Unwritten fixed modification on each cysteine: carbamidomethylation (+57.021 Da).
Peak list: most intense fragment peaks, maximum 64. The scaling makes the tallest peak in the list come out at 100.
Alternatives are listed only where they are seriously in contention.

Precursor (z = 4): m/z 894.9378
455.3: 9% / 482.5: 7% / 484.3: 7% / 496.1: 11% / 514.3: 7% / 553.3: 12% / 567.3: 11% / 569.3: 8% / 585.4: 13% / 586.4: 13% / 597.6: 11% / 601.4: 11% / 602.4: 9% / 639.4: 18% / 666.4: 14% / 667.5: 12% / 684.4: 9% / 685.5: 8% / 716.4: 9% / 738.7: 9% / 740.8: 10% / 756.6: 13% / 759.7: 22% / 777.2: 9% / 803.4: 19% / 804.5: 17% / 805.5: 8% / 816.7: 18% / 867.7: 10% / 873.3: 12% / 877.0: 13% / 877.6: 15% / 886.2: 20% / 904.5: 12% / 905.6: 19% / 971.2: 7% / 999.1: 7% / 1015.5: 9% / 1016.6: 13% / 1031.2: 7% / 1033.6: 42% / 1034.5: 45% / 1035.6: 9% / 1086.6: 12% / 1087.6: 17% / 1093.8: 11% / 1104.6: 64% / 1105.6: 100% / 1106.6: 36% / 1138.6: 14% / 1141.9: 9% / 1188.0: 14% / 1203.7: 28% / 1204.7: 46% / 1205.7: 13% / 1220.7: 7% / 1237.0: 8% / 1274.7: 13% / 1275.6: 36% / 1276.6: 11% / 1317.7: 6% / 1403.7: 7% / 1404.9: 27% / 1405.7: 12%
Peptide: LSTGDDVVELSSTSPEIGTVKEEVDANDVEGGSLK
Conf.: 90%
Monoisotopic mass: 3575.7214 Da
Error: +0.2 ppm
Bonds covered: 4 of 34
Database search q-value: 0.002
Neutral mass: 3575.722 Da
Order not shown by the fragments: L1-L10, S11-S14, P15-G18, T19-V24, D25-K35
Fragment matches: y11+ = 1104.6; y17+++ = 597.6; y21++ = 1093.8; y25++ = 1274.7; y11-NH3+ = 1087.6; y11-H2O+ or y32-H2O+++ = 1086.6; y23++ or b23++ = 1188.0; y12+ or b12+ = 1203.7

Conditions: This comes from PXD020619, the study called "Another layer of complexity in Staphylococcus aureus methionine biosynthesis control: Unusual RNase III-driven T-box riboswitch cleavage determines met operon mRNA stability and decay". Origin (species): Staphylococcus aureus subsp. aureus str. Newman. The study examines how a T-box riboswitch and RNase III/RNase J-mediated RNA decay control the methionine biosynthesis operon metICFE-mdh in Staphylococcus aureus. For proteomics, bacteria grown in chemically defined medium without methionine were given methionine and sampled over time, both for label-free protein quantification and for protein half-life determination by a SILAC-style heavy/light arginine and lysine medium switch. The sample: strain: Newman; material: cells; medium: chemically defined medium without methionine; treatment: methionine addition after methionine deprivation; dose: 10 mM methionine. For digestion, trypsin was used. Fragment tolerance: 0.5 m/z.